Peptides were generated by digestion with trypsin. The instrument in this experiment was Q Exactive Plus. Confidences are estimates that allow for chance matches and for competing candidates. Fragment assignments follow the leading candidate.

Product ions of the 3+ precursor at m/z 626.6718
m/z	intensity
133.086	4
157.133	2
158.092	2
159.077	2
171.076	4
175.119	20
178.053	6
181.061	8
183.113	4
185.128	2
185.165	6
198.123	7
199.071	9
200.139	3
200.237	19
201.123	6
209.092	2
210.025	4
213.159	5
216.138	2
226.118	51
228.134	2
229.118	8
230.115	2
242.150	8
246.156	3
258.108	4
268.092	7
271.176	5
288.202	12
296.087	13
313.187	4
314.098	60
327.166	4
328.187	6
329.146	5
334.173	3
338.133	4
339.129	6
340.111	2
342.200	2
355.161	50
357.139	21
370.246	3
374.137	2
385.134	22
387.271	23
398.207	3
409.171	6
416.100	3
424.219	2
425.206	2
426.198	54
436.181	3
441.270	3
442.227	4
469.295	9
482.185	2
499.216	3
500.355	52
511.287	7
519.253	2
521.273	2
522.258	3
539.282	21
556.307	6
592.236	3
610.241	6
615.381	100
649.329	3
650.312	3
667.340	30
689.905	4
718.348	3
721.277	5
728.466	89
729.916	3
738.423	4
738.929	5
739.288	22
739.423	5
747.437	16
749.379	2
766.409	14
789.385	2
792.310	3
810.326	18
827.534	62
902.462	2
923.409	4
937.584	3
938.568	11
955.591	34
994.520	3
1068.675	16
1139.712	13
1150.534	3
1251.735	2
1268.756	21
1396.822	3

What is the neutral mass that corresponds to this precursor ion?
1876.994 Da = 3 × (m/z − 1.00728).

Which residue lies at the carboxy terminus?
Arginine, symbol R.

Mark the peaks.
157.133: internal-AL-CO, 158.092: y1-NH3, 171.076: a2, 175.119: y1, 181.061: b2-H2O, 185.128: internal-AL, 185.165: internal-VL-CO, 198.123: internal-PQ-CO, 199.071: b2, 200.139: internal-QV-CO, 201.123: internal-LD-CO, 213.159: internal-VL, 226.118: internal-PQ, 228.134: internal-QV, 229.118: internal-LD, 230.115: internal-QE-CO, 242.150: internal-LQ, 258.108: internal-QE, 271.176: y2-NH3, 288.202: y2, 296.087: b3-H2O, 313.187: internal-ALQ, 314.098: b3, 328.187: internal-VLD, 329.146: internal-QEA, 342.200: internal-LDI, 355.161: internal-PQE, 357.139: a4, 370.246: y3-NH3, 385.134: b4, 387.271: y3, 426.198: internal-APQE, 441.270: internal-VLDI, 442.227: internal-QEAL, 469.295: y8-H2O(2+), 482.185: b5, 500.355: y4, 539.282: internal-PQEAL, 592.236: b6-H2O, 610.241: b6, 615.381: y5, 667.340: internal-PQEALQ, 689.905: y12-H2O(2+), 721.277: b7-H2O, 728.466: y6, 738.929: y13-NH3(2+), 739.288: b7, 747.437: y13(2+), 792.310: b8-H2O, 810.326: b8, 827.534: y7, 923.409: b9, 937.584: y8-H2O, 938.568: y8-NH3, 955.591: y8, 1068.675: y9, 1139.712: y10, 1150.534: b11, 1251.735: y11-NH3, 1268.756: y11, 1396.822: y12

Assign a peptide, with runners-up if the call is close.
* (pyro)-QSDAPQEALQVLDIVLR - 0.99

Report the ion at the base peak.
m/z 615.381 = y5; the last 5 residues (DIVLR), charge 1+.

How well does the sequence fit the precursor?
Compared with the calculated m/z (626.6704), the error amounts to +2.2 ppm.

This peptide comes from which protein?
Protein argonaute 1 (AGO1, O04379), residues 310 to 326 (not unique: other genes encoding it, 2).